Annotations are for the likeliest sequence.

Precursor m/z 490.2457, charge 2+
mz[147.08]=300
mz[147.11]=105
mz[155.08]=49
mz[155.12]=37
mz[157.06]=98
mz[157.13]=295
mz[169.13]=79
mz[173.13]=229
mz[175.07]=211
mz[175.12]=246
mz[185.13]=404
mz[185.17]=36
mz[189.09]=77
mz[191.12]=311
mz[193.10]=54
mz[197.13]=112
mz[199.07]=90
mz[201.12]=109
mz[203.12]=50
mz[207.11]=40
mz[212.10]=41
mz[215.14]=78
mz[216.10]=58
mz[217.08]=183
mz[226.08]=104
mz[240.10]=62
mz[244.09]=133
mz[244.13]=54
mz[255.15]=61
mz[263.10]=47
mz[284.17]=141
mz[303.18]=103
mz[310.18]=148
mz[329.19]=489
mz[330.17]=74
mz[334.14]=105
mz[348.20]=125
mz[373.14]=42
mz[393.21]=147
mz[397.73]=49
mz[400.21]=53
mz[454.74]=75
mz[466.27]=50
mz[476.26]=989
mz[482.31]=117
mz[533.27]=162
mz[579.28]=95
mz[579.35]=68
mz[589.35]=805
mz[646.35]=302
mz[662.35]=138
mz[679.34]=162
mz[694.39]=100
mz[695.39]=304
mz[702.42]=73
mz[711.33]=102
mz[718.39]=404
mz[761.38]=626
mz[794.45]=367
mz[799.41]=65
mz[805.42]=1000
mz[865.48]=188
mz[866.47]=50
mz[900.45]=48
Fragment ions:
| m/z | ion |
|---|---|
| 175.12 | y1 |
| 329.19 | y3 |
| 476.26 | y4 |
| 589.35 | y5 |
| 718.39 | y6 |
| 805.42 | y7 |
| 175.07 | b2 |
| 255.15 | y2-NH3 |
| 157.06 | b2-H2O |
| 244.09 | b3-H2O |
| 373.14 | b4-H2O |
| 147.08 | a2 |
| 155.08 | int(GP) |
| 189.09 | int(SE-CO) |
| 199.07 | int(SE-H2O) |
| 217.08 | int(SE) |
| 330.17 | int(SEL) |
Candidate: SSSELFGPR 0.99
Mods: none; Elemental formula: C42H66N12O15; Monoisotopic mass: 978.4771 Da; Precursor mass error: -0.2 ppm; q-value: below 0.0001; Taxon: Mus musculus; Precursor neutral mass: 978.477 Da; Residues whose order the peaks leave open: G7-P8

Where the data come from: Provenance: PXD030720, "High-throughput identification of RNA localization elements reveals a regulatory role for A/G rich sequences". The sample analysed here came from Mus musculus. Sample conditions: material: RNA pull-down eluate from differentiated neuronal cell lysate; extract: desthiobiotinylated RNA affinity purification. Cleavage enzyme: trypsin. Source instrument: Q Exactive HF. These are deconvoluted peaks, so an ion of higher charge, the precursor included, can appear at its 1+ m/z.